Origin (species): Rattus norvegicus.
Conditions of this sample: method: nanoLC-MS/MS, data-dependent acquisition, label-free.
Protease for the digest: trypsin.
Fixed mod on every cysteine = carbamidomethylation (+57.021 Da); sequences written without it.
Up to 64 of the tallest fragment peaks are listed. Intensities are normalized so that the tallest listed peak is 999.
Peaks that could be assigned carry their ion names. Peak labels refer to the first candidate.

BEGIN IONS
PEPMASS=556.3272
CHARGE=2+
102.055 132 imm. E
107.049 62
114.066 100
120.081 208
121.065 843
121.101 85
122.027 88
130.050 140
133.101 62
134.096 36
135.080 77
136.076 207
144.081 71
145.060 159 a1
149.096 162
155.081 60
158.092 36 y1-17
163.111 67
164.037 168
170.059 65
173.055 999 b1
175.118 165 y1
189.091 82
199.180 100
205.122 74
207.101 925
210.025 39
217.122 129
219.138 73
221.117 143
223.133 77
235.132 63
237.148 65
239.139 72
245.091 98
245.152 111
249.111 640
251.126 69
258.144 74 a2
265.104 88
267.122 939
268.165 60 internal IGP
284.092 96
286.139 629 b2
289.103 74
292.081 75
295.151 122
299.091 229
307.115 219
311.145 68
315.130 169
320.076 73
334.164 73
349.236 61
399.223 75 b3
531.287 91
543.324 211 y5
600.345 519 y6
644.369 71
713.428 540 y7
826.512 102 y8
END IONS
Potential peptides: {"[+43.0058]-ELIIGPLTGR": "90%"}
Mods: carbamylation on the N-terminus
Elemental formula: C49H86N14O15
Monoisotopic mass: 1110.6397 Da
Explained intensity: 32%
Stretches of unproven order: P6-G9